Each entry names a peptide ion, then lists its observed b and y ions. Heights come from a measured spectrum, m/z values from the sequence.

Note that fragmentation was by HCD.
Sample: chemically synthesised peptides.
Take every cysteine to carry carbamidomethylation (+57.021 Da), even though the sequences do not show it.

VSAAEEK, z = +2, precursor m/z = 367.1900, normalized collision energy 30
147.113, int 21 y1 | 187.108, int 14 b2 | 258.145, int 30 b3 | 276.155, int 29 y2 |
405.198, int 10 y3 | 476.235, int 21 y4 | 547.272, int 43 y5 | 634.304, int 100 y6

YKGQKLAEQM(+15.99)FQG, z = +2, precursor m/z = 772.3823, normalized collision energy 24
204.098, int 21 y2 | 292.166, int 27 b2 | 351.166, int 18 y3 | 477.246, int 8 b4 |
498.202, int 14 y4 | 523.785, int 4 b9++ | 597.303, int 19 b10++ | 605.341, int 11 b5 |
626.260, int 8 y5 | 670.837, int 41 b11++ | 690.851, int 4 y12++ | 718.425, int 15 b6 |
734.866, int 100 b12++ | 789.462, int 27 b7 | 826.340, int 8 y7 | 918.504, int 24 b8 |
939.424, int 8 y8 | 1046.563, int 17 b9 | 1067.519, int 7 y9 | 1193.598, int 17 b10 |
1252.599, int 32 y11 | 1340.667, int 17 b11

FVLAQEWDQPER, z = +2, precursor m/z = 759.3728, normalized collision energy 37
175.119, int 31 y1 | 247.144, int 100 b2 | 304.162, int 3 y2 | 360.228, int 20 b3 |
401.214, int 50 y3 | 431.265, int 5 b4 | 529.273, int 92 y4 | 559.324, int 1 b5 |
644.300, int 20 y5 | 688.366, int 1 b6 | 830.379, int 37 y6 | 959.422, int 31 y7 |
1087.480, int 23 y8 | 1158.517, int 38 y9 | 1271.601, int 27 y10 | 1370.670, int 1 y11

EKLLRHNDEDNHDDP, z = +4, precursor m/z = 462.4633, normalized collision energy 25
116.071, int 37 y1 | 231.098, int 4 y2 | 258.145, int 2 b2 | 379.200, int 3 b9+++ |
389.240, int 3 b6++ | 503.775, int 5 b8++ | 539.585, int 6 b13+++ | 577.928, int 100 b14+++ |
625.810, int 3 b10++ | 712.253, int 5 y6

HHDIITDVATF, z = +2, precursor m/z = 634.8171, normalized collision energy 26
166.086, int 81 y1 | 267.134, int 90 y2 | 275.125, int 9 b2 | 338.171, int 11 y3 |
416.701, int 73 b7++ | 466.235, int 73 b8++ | 501.754, int 54 b9++ | 503.236, int 12 b4 |
552.278, int 50 b10++ | 616.320, int 37 b5 | 717.368, int 10 b6 | 832.395, int 72 b7 |
931.463, int 66 b8 | 1002.500, int 100 b9

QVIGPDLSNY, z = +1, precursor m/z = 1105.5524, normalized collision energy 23
228.134, int 1 b2 | 296.124, int 1 y2 | 341.218, int 2 b3 | 398.240, int 1 b4 |
495.293, int 1 b5 | 610.320, int 9 b6 | 611.267, int 1 y5 | 708.320, int 29 y6 |
723.404, int 23 b7 | 765.341, int 100 y7 | 810.436, int 15 b8 | 878.425, int 66 y8 |
924.479, int 13 b9 | 977.494, int 2 y9

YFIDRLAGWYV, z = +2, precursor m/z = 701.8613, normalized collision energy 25
118.086, int 6 y1 | 281.150, int 90 y2 | 311.139, int 24 b2 | 424.223, int 2 b3 |
467.229, int 3 y3 | 468.751, int 1 b8++ | 524.250, int 4 y4 | 539.250, int 2 b4 |
546.795, int 1 y9++ | 561.790, int 22 b9++ | 595.287, int 2 y5 | 620.330, int 1 y10++ |
643.322, int 18 b10++ | 695.351, int 5 b5 | 808.435, int 9 b6 | 864.473, int 2 y7 |
879.472, int 30 b7 | 936.494, int 19 b8 | 979.500, int 13 y8 | 1092.584, int 33 y9 |
1122.573, int 100 b9 | 1239.652, int 4 y10 | 1285.636, int 10 b10